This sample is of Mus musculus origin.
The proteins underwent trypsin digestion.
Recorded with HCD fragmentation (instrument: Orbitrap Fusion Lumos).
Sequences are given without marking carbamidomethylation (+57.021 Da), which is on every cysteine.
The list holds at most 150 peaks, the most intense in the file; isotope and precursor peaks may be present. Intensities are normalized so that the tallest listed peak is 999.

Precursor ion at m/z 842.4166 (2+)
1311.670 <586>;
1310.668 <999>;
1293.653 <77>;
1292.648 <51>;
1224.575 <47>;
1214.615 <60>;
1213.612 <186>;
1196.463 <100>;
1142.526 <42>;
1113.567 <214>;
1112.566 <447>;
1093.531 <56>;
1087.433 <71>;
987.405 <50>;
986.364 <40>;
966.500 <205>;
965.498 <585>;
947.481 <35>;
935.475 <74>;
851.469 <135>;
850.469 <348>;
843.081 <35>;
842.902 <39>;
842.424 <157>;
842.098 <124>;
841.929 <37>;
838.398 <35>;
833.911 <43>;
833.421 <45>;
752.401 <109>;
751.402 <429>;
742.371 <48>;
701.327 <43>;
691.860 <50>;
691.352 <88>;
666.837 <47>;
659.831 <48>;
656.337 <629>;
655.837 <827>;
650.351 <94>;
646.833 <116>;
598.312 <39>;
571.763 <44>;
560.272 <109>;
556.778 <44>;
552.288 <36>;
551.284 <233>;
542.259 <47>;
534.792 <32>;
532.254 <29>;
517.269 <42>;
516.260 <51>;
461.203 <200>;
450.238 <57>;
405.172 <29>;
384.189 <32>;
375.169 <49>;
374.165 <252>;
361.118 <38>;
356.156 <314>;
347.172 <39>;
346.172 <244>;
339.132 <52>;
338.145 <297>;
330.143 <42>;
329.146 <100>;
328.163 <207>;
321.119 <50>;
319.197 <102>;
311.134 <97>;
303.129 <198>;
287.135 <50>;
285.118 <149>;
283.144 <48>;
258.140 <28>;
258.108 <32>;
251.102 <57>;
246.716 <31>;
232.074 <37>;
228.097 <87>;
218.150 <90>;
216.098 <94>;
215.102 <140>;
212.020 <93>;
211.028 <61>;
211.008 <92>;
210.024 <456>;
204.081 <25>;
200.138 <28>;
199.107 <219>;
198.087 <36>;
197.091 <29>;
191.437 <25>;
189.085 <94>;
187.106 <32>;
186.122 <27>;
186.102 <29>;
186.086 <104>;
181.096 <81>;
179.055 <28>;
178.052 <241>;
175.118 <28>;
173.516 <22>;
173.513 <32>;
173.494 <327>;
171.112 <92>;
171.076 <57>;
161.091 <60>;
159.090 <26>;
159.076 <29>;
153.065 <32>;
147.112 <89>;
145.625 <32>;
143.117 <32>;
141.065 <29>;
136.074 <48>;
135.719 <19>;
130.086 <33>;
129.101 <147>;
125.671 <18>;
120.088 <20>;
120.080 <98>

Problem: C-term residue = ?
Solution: The residue is lysine (K).

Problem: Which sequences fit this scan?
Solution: STGGAPTFN[+0.9840]VTVTMTAK
Confidence: very high, 99%

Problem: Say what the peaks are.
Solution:
Imm-F	120.080
y1-H2O	129.101
y1-NH3	130.086
internal TG-H2O	141.065
y1	147.112
internal TG	159.076
a2	161.091
b2-H2O	171.076
internal PT-CO	171.112
internal PT-H2O	181.096
internal GGA	186.086
internal N[+0.9840]V-CO	187.106
b2	189.085
internal TGG-H2O	198.087
internal PT	199.107
y2-H2O	200.138
internal N[+0.9840]V	215.102
internal TGG	216.098
y2	218.150
b3-H2O	228.097
b4-H2O	285.118
internal TGGA	287.135
b4	303.129
y3	319.197
a5	346.172
a5 13C	347.172
b5-H2O	356.156
b5	374.165
b5 13C	375.169
y4	450.238
internal PTFN[+0.9840]	461.203
y5	551.284
y5 13C	552.288
y10++	556.778
internal PTFN[+0.9840]V	560.272
y11-H2O++	598.312
y12-H2O++	646.833
y6	650.351
y12++	655.837
y12++ 13C	656.337
y13++	691.352
y13++ 13C	691.860
b8-H2O	701.327
y7	751.402
y7 13C	752.401
p-H2O++	833.421
p-NH3++	833.911
y8	850.469
y8 13C	851.469
y9-H2O	947.481
y9	965.498
y9 13C	966.500
y10	1112.566
y10 13C	1113.567
y11	1213.612
y11 13C	1214.615
y12-H2O	1292.648
y12-NH3	1293.653
y12	1310.668
y12 13C	1311.670

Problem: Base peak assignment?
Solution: m/z 1310.668: y12, the last 12 residues (PTFNVTVTMTAK), charge 1+.